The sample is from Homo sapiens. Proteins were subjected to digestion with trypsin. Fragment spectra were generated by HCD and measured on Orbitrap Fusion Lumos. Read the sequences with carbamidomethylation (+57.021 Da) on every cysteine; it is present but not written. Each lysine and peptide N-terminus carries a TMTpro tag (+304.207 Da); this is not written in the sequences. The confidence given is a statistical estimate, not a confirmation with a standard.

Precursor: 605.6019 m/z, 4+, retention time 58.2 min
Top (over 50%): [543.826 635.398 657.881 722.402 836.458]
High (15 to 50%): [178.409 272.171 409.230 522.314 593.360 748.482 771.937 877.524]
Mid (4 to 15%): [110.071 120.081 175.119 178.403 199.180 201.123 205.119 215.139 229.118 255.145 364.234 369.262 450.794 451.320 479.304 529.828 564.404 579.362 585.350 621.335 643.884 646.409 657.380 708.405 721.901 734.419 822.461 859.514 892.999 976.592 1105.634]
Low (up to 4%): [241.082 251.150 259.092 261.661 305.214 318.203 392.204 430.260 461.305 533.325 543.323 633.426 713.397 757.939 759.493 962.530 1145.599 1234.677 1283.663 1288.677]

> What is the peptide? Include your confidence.
KYGEVEEVEILLHPR
Estimated probability: 0.99
Next best: none

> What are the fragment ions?
b7++ 722.402 | b6++ 657.881 | b4++ 543.826 | b9++ 836.458 | y5+ 635.398 | b5++ 593.360 | y4+ 522.314 | y7+ 877.524 | y6+ 748.482 | y2+ 272.171 | b8++ 771.937 | y3+ 409.230 | y8+ 976.592 | imm H 110.071 | y1+ 175.119 | b3++ 479.304 | b10++ 892.999 | y2-NH3+ 255.145 | int. EV 229.118 | b2++ 450.794 | y3++ 205.119 | b1++ 369.262 | int. EV-CO 201.123 | y7-H2O+ 859.514 | int. LLH 364.234 | y9+ 1105.634 | int. EE-H2O 241.082 | y5++ 318.203 | int. EE 259.092 | y3-NH3+ 392.204 | tag ion 305.214 | y7-H2O++ 430.260 | y10+ 1234.677 | y4++ 261.661 | int. LH 251.150 | b7-H2O++ 713.397

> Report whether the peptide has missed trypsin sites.
1, C-terminal to K1.

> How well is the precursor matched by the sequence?
The calculated m/z comes out at 605.6015, for an error of +0.7 ppm.

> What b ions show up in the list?
b1, b2, b3, b4, b5, b6, b7, b8, b9 and b10.